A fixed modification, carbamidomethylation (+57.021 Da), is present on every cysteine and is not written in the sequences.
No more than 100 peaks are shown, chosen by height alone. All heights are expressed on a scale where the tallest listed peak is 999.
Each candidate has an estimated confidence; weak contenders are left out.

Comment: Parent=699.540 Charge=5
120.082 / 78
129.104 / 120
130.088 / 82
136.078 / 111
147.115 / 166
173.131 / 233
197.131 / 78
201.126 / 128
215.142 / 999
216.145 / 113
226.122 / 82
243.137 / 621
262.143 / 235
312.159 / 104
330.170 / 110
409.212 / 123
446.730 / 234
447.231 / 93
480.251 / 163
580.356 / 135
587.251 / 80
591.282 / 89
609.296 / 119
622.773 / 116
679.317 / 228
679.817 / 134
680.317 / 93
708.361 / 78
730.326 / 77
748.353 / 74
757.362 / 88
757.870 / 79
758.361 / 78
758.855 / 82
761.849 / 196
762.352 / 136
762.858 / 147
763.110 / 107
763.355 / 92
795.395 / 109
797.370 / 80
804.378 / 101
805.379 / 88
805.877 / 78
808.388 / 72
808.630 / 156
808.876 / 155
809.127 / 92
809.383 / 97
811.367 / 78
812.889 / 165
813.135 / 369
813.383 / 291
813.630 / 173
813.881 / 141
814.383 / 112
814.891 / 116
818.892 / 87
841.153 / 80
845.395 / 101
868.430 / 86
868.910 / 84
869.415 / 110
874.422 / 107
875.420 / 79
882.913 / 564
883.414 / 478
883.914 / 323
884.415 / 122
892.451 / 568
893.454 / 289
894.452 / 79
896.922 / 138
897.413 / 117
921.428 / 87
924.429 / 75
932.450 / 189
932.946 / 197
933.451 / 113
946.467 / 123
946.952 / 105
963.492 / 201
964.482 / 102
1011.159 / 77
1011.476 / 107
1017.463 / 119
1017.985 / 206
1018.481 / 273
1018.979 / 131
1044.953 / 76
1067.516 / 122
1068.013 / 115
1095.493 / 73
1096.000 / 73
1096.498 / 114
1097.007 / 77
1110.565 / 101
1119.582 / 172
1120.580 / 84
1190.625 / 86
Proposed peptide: LESLSAESHRPPGNCGEVNGVIAGVAPSVEAFDK [0.90]
Molecular formula: C149H237N43O52S; Calculated monoisotopic mass: 3492.6943 Da; Bond coverage: 15 of 33; Order not fixed by the main ion series: L1-E2, L4-R10, P11-N19, G20-I22, G24-V25
Identified fragments:
| m/z | ion |
|---|---|
| 147.115 | y1 +K |
| 262.143 | y2 +D |
| 409.212 | y3 +F |
| 480.251 | y4 +A |
| 609.296 | y5 +E |
| 708.361 | y6 +V |
| 795.395 | y7 +S |
| 892.451 | y8 +P |
| 446.730 | y8++ |
| 963.492 | y9 +A |
| 1119.582 | y11 +GV |
| 1190.625 | y12 +A |
| 243.137 | b2 +LE |
| 330.170 | b3 +S |
| 1110.565 | b10 |
| 1017.985 | b19++ |
| 129.104 | y1-H2O |
| 130.088 | y1-NH3 |
| 591.282 | y5-H2O |
| 946.467 | y9-NH3 |
| 312.159 | b3-H2O |
| 215.142 | a2 |
| 447.231 | int. VEAF |
| 120.082 | imm. F |
| 216.145 | a2 isotope |
| 893.454 | y8 isotope |
| 894.452 | y8 2nd isotope |
| 1018.481 | b19++ isotope |
| 1018.979 | b19++ 2nd isotope |
| 1120.580 | y11 isotope |

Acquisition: Source species: Homo sapiens. For digestion, trypsin was used. Fragmentation: HCD.